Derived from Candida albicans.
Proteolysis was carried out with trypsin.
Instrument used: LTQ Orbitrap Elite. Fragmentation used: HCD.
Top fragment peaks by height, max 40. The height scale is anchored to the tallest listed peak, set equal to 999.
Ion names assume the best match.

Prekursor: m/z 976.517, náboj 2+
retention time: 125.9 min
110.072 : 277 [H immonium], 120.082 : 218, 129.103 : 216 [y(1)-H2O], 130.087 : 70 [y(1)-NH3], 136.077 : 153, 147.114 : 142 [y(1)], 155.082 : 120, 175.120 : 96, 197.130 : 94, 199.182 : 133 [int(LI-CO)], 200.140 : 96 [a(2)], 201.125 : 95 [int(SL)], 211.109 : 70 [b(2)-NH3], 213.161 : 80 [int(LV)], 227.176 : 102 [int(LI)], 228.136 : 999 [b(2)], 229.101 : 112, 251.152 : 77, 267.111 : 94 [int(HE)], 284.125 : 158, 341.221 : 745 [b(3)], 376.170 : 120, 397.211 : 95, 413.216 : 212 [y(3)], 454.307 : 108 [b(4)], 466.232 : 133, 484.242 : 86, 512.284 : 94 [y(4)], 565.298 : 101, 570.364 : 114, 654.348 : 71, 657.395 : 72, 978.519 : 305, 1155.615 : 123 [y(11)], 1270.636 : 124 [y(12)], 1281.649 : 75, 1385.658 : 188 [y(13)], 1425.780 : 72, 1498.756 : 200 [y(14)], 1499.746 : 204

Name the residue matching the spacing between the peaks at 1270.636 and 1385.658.
The difference is 115.022, which corresponds to aspartate (D), residue mass 115.027.

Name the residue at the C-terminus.
The residue is lysine (K).

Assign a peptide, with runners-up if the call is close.
- LNLILDDGGDLTSLVHEK | strong

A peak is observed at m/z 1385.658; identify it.
Identity of m/z 1385.658: y(13) - the last 13 residues (DDGGDLTSLVHEK), charge 1+.

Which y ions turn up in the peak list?
y1, y3, y4, y11, y12, y13 and y14.

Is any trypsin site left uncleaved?
Missed sites: 0.